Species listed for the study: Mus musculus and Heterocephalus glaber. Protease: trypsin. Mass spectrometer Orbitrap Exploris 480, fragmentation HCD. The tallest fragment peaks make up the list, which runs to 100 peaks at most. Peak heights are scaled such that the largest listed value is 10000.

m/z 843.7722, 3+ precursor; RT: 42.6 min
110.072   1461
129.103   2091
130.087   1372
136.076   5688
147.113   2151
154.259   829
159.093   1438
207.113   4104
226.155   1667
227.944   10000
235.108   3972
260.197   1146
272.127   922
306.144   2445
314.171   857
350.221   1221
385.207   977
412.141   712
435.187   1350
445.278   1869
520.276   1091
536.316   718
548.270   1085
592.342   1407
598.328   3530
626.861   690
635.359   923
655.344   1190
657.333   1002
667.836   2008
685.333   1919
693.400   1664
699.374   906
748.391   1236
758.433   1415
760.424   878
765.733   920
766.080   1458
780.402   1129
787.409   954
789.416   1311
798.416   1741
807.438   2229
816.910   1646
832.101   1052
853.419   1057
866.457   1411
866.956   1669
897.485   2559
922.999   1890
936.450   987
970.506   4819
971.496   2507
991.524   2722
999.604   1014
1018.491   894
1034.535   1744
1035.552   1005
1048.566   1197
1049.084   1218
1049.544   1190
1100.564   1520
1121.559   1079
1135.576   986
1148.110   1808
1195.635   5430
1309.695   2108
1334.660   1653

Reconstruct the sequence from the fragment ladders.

The neutral mass is 2528.295 Da for the 3+ precursor at m/z 843.7722.

Series: y; read from: C-terminus; start: water plus a proton (19.018):
y1 147.113: +128.095 = K
y2 260.197: +113.084 = L/I
y? 445.278: +185.081 = maybe A + N, or G + Q; order not shown
y? 592.342: +147.064 = F
y? 693.400: +101.058 = T
y? 807.438: +114.038 = N
y? 970.506: +163.068 = Y
y? 1195.635: +225.129 = maybe K + P, or P + Q; order not shown
y? 1309.695: +114.060 = N
MH+ - last y ion: 1219.61 = a stretch that the mass alone does not identify

b fragments, read from the N-terminus, starting with one proton (1.007):
b2 235.108: +234.101 = maybe A + Y, or F + S, or H + P; order not shown
b3 306.144: +71.036 = A
b4 435.187: +129.043 = E
b5 548.270: +113.083 = L/I
b6 685.333: +137.063 = H
b7 798.416: +113.083 = L/I
b8 897.485: +99.069 = V
b9 1034.535: +137.050 = H
b11 1334.660: +300.125 = maybe H + Y, or N + W; order not shown

Across the two ladders, b 1034.535 to the complement of y 1309.695: 186.08 = W

Combined: <234.101>AELHLVHWN<225.129>YNTF<185.081>LK. These steps give only the mass of each gap. Each L may be isoleucine.

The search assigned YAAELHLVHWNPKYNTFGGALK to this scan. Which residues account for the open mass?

YA weighs 234.100, for the gap of 234.101.
PK weighs 225.148, for the gap of 225.129.
GGA weighs 185.080, for the gap of 185.081.
The peptide's calculated mass is 2528.296 Da.

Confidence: 0.99
Peak annotations: immonium H 110.072 | y1-H2O 129.103 | y1-NH3 130.087 | immonium Y 136.076 | y1 147.113 | immonium W 159.093 | a2 207.113 | int PK 226.155 | b2 235.108 | y2 260.197 | b3 306.144 | int AEL 314.171 | int HLV 350.221 | int AAEL 385.207 | b4 435.187 | y5 445.278 | a5 520.276 | b5 548.270 | y6 592.342 | y11++ 598.328 | y12++ 655.344 | a6 657.333 | b11++ 667.836 | b6 685.333 | y7 693.400 | y13++ 748.391 | b13++ 780.402 | y8-H2O 789.416 | b7 798.416 | y8 807.438 | y14++ 816.910 | b14-NH3++ 853.419 | y15++ 866.457 | y15++ 13C 866.956 | b8 897.485 | y16++ 922.999 | y9 970.506 | y17++ 991.524 | b9 1034.535 | b20++ 1135.576 | y20++ 1148.110 | y11 1195.635 | y12 1309.695 | b11 1334.660